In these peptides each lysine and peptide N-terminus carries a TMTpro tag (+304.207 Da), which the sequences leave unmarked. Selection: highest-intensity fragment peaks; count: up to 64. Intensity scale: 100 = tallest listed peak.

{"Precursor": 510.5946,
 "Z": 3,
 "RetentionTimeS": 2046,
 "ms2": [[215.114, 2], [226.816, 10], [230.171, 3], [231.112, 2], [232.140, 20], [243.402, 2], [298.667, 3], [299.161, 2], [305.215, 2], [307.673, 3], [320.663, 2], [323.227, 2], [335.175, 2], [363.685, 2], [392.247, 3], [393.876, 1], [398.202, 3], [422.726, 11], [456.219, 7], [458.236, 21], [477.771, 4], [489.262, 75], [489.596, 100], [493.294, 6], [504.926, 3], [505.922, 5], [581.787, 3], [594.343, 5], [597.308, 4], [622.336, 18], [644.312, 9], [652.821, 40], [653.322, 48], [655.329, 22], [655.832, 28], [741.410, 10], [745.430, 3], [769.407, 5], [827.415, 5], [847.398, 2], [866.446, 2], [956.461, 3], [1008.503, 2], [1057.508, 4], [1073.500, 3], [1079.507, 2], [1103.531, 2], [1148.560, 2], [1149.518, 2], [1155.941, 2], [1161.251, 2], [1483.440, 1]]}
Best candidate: STEFM[Oxidation]RPEGR (prob. 99%)
Modifications: oxidation on M5
Molecular formula: C58[13C]7H105N17[15N]2O21S
From protein: ATP-dependent 6-phosphofructokinase (pfkA, Q6MI00)
Residues: 80-89
Precursor neutral mass: 1528.762 Da
Identified fragments: prec-CH4SO+++ 13C (489.596) | prec-CH4SO+++ (489.262) | y4+ (458.236) | y2+ (232.140) | b3+ (622.336) | a4+ (741.410) | b2+ (493.294) | b4+ (769.407) | a3+ (594.343) | y5-NH3+ (597.308) | y5-H2O++ (298.667) | b1+ (392.247) | y5++ (307.673) | intact tag (305.215) | y5-NH3++ (299.161) | y2-NH3+ (215.114)

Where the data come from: The material is from Bdellovibrio bacteriovorus HD100. Sample details: strain: HD100 and K-12 MG1655; material: cell pellet; genotype: wild type; medium: Ca/HEPES buffer. Digestion was done with trypsin. These spectra were measured on Orbitrap Fusion Lumos.